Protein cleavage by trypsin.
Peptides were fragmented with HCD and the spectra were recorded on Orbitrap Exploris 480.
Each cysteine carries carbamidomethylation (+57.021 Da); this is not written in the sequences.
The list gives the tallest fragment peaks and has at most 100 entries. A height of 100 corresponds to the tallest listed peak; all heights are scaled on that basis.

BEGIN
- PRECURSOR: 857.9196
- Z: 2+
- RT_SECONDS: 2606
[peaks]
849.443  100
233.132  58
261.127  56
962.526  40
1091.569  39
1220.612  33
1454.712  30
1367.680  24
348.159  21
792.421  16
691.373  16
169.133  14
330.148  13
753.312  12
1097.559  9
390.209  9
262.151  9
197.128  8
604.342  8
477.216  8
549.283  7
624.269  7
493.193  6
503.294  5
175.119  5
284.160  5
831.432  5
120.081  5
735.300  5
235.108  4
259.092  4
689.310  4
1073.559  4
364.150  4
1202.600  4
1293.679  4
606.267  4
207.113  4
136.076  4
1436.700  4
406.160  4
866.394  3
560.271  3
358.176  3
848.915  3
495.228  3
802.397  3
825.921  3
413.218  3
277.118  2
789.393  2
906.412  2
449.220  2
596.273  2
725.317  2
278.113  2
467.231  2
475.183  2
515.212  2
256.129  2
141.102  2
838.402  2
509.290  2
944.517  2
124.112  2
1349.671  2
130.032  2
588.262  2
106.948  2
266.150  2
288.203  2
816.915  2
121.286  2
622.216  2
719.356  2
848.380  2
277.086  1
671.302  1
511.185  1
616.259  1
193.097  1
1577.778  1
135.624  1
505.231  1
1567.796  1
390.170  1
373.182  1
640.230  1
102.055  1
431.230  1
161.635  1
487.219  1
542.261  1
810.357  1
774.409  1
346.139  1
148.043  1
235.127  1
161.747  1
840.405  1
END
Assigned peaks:
- 175.119: y1
- 262.151: y2
- 390.209: y3
- 503.294: y4
- 604.342: y5
- 691.373: y6
- 792.421: y7
- 849.443: y8
- 962.526: y9
- 1091.569: y10
- 1220.612: y11
- 1367.680: y12
- 1454.712: y13
- 1567.796: y14
- 261.127: b2
- 348.159: b3
- 495.228: b4
- 624.269: b5
- 753.312: b6
- 866.394: b7
- 373.182: y3-17
- 774.409: y7-18
- 831.432: y8-18
- 944.517: y9-18
- 1073.559: y10-18
- 1202.600: y11-18
- 1349.671: y12-18
- 1436.700: y13-18
- 197.128: b2-64
- 284.160: b3-64
- 330.148: b3-18
- 431.230: b4-64
- 477.216: b4-18
- 560.271: b5-64
- 689.310: b6-64
- 735.300: b6-18
- 802.397: b7-64
- 848.380: b7-18
- 233.132: a2
- 467.231: a4
- 596.273: a5
- 725.317: a6
- 838.402: a7
- 825.921: parent-64^2
- 848.915: parent-18^2
- 207.113: int. SF-28
- 235.108: int. SF
- 259.092: int. EE
- 277.118: int. FE
- 346.139: int. SFE-18
- 364.150: int. SFE
- 406.160: int. FEE
- 493.193: int. SFEE
- 102.055: imm(E)
- 120.081: imm(F)
Leading candidate: M(+15.99)LSFEEIGTSTLQSR
Probability correct: 99%
Precursor mass error: +0.2 ppm
Matched intensity: 85%
Bonds covered: 14 of 14
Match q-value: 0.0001
Measured neutral mass: 1713.825 Da
Residues the ladder does not order: none